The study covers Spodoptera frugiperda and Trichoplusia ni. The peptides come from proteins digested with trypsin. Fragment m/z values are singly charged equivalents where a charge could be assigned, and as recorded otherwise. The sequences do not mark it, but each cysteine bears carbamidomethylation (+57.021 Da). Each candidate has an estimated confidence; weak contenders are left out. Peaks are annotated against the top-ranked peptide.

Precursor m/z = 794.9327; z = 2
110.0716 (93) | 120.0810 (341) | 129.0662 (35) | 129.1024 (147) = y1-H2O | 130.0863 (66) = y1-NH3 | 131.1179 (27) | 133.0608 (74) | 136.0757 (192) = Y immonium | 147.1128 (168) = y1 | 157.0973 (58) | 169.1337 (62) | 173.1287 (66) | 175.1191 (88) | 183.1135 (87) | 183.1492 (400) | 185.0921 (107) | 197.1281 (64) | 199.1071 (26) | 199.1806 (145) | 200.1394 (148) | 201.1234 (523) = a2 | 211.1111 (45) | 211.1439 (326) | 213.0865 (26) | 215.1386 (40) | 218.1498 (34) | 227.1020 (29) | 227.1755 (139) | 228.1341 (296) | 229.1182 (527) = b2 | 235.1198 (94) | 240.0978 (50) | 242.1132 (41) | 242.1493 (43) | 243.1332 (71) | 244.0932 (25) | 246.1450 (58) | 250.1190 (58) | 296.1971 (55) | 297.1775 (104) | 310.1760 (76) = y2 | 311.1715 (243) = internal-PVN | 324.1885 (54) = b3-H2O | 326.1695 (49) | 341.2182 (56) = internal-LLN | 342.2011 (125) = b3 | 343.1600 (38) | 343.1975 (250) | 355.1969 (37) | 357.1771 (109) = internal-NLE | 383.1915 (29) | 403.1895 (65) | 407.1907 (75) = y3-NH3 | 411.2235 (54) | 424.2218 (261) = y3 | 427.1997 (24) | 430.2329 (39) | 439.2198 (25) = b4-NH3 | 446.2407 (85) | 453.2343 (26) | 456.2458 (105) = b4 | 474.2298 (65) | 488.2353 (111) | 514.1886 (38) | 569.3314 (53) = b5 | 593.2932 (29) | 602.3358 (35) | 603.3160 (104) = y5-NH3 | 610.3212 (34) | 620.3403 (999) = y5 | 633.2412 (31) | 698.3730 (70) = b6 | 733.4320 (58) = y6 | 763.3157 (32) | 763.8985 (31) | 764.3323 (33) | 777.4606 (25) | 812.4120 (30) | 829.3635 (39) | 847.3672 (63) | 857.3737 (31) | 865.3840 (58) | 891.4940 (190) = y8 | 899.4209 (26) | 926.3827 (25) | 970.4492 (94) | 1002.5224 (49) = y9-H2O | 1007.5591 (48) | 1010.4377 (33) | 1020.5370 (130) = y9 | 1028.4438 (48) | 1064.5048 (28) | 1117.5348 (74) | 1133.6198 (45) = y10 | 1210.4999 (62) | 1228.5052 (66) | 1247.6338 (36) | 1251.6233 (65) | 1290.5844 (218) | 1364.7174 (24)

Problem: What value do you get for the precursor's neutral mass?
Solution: First m/z − 1.00728, then × 2: 1587.851 Da.

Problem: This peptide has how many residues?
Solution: A total of 14 residues.

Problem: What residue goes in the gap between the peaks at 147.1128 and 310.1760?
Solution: A gap of 163.0632 fits tyrosine (Y), residue mass 163.0633.

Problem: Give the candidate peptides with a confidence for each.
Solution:
#1 DLLNLEGTIPVNYK (confident, 99%)

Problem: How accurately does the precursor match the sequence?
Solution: The m/z should be 794.9327 in theory, so the error is 0.0 ppm.

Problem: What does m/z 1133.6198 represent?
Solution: m/z 1133.6198 is due to y10, that is, the last 10 residues (LEGTIPVNYK), charge 1+.